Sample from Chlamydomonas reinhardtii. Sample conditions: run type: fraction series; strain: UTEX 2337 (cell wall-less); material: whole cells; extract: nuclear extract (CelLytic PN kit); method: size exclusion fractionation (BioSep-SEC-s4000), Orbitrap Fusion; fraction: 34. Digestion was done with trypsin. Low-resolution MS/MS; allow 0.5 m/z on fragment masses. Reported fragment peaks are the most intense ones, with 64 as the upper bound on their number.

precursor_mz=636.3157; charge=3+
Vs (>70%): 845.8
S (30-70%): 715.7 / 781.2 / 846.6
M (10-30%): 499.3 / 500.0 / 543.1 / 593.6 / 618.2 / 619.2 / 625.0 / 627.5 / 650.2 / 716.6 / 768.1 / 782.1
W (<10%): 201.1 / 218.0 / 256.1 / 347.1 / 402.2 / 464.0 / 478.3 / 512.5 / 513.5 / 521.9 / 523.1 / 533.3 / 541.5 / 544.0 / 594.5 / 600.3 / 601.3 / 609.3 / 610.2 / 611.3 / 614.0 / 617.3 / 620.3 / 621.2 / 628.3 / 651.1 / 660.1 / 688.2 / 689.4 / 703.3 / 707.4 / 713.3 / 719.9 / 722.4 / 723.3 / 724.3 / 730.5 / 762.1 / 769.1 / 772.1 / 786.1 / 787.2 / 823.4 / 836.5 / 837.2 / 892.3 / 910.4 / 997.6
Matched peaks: y(9)²⁺ (464.0); y(10) +A (997.6); y(11)²⁺ +S (543.1); y(12)²⁺ +T (593.6); y(13)²⁺ +L (650.2); y(14)²⁺ +M (715.7); y(15)²⁺ +M (781.2); y(16)²⁺ +E (845.8); b(2) +GC(cam) (218.0); b(3) +E (347.1); b(4) +M (478.3); b(5) +M (609.3); b(6) +L (722.4); b(7) +T (823.4); b(8) +S (910.4); y(10)²⁺ or y(5)-H2O (499.3); b(5) 13C (610.2); b(6) 13C (723.3)
Putative peptide: GC(cam)EMMLTSAPIKAEAGLK - secure, 99%
Modified residues: carbamidomethylation on C2 | Elemental formula: C80H139N21O26S3 | Theoretical neutral mass: 1905.9362 Da | Precursor mass error: -5.7 ppm | Share of listed intensity explained: 55% | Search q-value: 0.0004 | Protein match: Uncharacterized protein (CHLRE_16g695050v5, A0A2K3CS97) | Protein's organism: Chlamydomonas reinhardtii | Observed mass: 1905.925 Da | Order not fixed by the main ion series: G1-C2, P10-K18